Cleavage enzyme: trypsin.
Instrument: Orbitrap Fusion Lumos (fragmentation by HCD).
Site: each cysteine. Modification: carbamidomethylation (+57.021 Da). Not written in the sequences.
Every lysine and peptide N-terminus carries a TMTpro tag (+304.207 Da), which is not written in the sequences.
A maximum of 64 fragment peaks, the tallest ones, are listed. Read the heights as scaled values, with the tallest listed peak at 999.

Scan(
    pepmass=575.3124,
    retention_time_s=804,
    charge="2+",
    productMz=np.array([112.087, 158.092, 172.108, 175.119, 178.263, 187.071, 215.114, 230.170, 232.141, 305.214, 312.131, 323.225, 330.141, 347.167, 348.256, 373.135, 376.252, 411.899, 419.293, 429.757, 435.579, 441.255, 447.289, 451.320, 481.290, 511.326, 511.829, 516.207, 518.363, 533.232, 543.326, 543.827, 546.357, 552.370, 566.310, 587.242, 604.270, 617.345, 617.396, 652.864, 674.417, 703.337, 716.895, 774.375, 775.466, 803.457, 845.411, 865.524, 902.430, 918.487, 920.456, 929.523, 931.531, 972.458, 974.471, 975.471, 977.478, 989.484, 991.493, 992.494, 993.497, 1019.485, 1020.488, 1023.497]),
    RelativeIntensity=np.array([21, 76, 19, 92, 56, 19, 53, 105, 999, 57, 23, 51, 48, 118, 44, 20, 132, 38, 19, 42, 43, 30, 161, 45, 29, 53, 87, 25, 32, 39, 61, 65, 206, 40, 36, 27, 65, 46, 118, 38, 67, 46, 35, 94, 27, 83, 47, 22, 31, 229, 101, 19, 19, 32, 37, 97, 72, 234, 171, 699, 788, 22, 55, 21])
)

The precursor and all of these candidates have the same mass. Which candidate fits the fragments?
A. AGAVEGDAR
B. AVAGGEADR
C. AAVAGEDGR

Option: C; peptide: AAVAGEDGR.

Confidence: 99%
Interpreted peaks: {"232.141": "y(2)", "918.487": "b(7)", "546.357": "b(3)", "447.289": "b(2)", "376.252": "b(1)", "347.167": "y(3)", "617.396": "b(4)", "774.375": "y(8)", "175.119": "y(1)", "803.457": "b(6)", "158.092": "y(1)-17", "674.417": "b(5)", "604.270": "y(6)", "305.214": "intact tag", "215.114": "y(2)-17", "330.141": "y(3)-17", "703.337": "y(7)", "348.256": "a(1)", "533.232": "y(5)", "566.310": "parent-18^2", "518.363": "a(3)", "587.242": "y(6)-17", "775.466": "a(6)", "516.207": "y(5)-17", "112.087": "Imm-R-17", "373.135": "int AGED", "187.071": "int GE", "419.293": "a(2)"}